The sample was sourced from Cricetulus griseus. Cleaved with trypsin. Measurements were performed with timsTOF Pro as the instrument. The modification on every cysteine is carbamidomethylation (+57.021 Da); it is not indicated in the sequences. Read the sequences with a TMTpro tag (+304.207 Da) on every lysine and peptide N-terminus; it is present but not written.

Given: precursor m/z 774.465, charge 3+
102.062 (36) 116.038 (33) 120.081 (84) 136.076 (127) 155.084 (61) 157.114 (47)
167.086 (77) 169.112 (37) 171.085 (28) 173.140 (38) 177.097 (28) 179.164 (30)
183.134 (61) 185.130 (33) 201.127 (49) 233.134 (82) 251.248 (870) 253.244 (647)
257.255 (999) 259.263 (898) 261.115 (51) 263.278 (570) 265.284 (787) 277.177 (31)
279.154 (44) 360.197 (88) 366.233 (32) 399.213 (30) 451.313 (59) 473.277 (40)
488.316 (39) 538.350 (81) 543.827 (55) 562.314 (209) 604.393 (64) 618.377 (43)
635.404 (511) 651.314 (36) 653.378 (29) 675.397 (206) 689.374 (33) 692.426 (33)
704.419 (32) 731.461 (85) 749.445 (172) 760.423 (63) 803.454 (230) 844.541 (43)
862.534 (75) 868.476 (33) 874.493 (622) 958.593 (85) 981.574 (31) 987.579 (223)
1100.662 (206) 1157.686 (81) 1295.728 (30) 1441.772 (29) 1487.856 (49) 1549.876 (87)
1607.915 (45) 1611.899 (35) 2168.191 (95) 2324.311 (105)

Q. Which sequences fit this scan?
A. {"EQLQALIPYVLNPSK": 0.99}

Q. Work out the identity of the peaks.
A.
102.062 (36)[unassigned] 116.038 (33)[unassigned] 120.081 (84)[unassigned] 136.076 (127)[imm Y] 155.084 (61)[unassigned] 157.114 (47)[unassigned]
167.086 (77)[unassigned] 169.112 (37)[unassigned] 171.085 (28)[unassigned] 173.140 (38)[unassigned] 177.097 (28)[unassigned] 179.164 (30)[unassigned]
183.134 (61)[unassigned] 185.130 (33)[unassigned] 201.127 (49)[unassigned] 233.134 (82)[unassigned] 251.248 (870)[unassigned] 253.244 (647)[unassigned]
257.255 (999)[unassigned] 259.263 (898)[unassigned] 261.115 (51)[unassigned] 263.278 (570)[unassigned] 265.284 (787)[unassigned] 277.177 (31)[unassigned]
279.154 (44)[unassigned] 360.197 (88)[unassigned] 366.233 (32)[unassigned] 399.213 (30)[unassigned] 451.313 (59)[unassigned] 473.277 (40)[internal IPYV]
488.316 (39)[unassigned] 538.350 (81)[y2] 543.827 (55)[unassigned] 562.314 (209)[b2] 604.393 (64)[unassigned] 618.377 (43)[y3-NH3]
635.404 (511)[y3] 651.314 (36)[unassigned] 653.378 (29)[unassigned] 675.397 (206)[b3] 689.374 (33)[unassigned] 692.426 (33)[unassigned]
704.419 (32)[unassigned] 731.461 (85)[unassigned] 749.445 (172)[y4] 760.423 (63)[unassigned] 803.454 (230)[b4] 844.541 (43)[unassigned]
862.534 (75)[y5] 868.476 (33)[unassigned] 874.493 (622)[b5] 958.593 (85)[unassigned] 981.574 (31)[unassigned] 987.579 (223)[b6]
1100.662 (206)[b7] 1157.686 (81)[unassigned] 1295.728 (30)[unassigned] 1441.772 (29)[unassigned] 1487.856 (49)[unassigned] 1549.876 (87)[unassigned]
1607.915 (45)[unassigned] 1611.899 (35)[unassigned] 2168.191 (95)[unassigned] 2324.311 (105)[unassigned]
Looks chimeric with: VVDLLNQAALITNDSK/3 at m/z 774.79, with y3 653.378, b4 731.461, b5 844.541, b6 958.593, b8 1157.686